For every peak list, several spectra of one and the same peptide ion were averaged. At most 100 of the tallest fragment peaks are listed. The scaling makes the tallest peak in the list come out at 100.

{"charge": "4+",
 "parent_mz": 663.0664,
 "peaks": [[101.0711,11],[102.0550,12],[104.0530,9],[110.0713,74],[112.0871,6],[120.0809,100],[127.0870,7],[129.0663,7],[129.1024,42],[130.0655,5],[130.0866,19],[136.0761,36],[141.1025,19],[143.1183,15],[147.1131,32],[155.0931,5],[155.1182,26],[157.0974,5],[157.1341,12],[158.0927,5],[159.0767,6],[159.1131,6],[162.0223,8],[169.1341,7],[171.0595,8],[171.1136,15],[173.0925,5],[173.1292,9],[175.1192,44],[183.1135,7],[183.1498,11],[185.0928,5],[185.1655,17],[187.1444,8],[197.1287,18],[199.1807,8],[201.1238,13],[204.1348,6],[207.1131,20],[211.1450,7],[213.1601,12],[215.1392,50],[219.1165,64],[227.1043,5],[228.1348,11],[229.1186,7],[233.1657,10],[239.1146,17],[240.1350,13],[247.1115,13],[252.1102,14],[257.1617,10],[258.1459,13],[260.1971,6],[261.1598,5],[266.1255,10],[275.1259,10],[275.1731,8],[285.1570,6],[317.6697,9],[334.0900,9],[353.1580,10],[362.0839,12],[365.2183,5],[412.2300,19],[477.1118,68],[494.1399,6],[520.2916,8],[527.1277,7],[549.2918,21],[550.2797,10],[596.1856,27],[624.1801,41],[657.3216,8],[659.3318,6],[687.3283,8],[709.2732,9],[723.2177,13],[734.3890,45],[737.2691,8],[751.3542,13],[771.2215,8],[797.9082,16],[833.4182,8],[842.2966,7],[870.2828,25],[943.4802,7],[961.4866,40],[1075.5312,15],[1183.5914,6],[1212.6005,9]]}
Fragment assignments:
ion	m/z
imm Q	101.0711
imm M	104.0530
imm H	110.0713
imm F	120.0809
y1-H2O	129.1024
y1-NH3	130.0866
y1	147.1131
b2-CH4SO	183.1135
a2	219.1165
int(APA)	240.1350
b2	247.1115
y2-H2O	257.1617
y2-NH3	258.1459
y2	275.1731
int(THN)	353.1580
y3	412.2300
int(PAITH)	520.2916
y4	549.2918
y11++	657.3216
int(PLSDHH)	687.3283
y6	751.3542
y14++	797.9082
y15++	833.4182
y8-H2O	943.4802
y8	961.4866
y9	1075.5312
y10	1212.6005
Matches:
  M[+15.9949]VPC[+162.0528]DFIAPAITHNPLSDHHQK - 99%
Modifications: oxidation on M1 and a hexose on C4
Molecular formula: C115H177N31O37S2
Share of listed intensity explained: 41%
Protein match: Glucose-6-phosphate isomerase (pgi, P0A6T1)
Residues: 398-419
Taxon: Escherichia coli

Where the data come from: The biological source of the sample is Escherichia coli. MS2 fragmentation method: HCD.